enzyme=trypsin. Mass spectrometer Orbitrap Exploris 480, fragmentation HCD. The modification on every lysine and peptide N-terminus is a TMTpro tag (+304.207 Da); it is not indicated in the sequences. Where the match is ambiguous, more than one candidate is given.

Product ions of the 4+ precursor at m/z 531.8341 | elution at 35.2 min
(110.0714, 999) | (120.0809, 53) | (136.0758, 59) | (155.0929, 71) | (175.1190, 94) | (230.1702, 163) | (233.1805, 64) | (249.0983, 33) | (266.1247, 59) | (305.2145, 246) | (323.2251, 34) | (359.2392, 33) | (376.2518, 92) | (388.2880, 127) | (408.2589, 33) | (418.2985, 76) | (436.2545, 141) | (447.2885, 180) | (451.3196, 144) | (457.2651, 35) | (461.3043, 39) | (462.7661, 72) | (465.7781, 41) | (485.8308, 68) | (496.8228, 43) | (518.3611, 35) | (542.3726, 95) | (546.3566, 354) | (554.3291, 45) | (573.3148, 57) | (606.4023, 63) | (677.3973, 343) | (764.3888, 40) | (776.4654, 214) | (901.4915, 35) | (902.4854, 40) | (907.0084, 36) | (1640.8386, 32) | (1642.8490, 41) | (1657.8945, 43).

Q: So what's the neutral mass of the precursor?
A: By the relation M = (m/z − 1.00728) × 4, M is 2123.307 Da.

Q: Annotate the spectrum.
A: 110.0714 [imm. H], 266.1247 [int HQ], 305.2145 [intact tag], 376.2518 [b1], 447.2885 [b2], 451.3196 [y1], 457.2651 [b6 2+], 485.8308 [y3 2+], 518.3611 [a3], 542.3726 [y4 2+], 546.3566 [b3], 606.4023 [y5 2+], 677.3973 [b4], 776.4654 [b5]

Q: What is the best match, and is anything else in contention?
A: AAVMVHQLSKK
Certainty: secure, 99%

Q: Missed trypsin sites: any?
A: Count: 1. Location: after K10.

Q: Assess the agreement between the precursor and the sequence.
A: Calculated m/z 531.8340 implies an error of +0.1 ppm.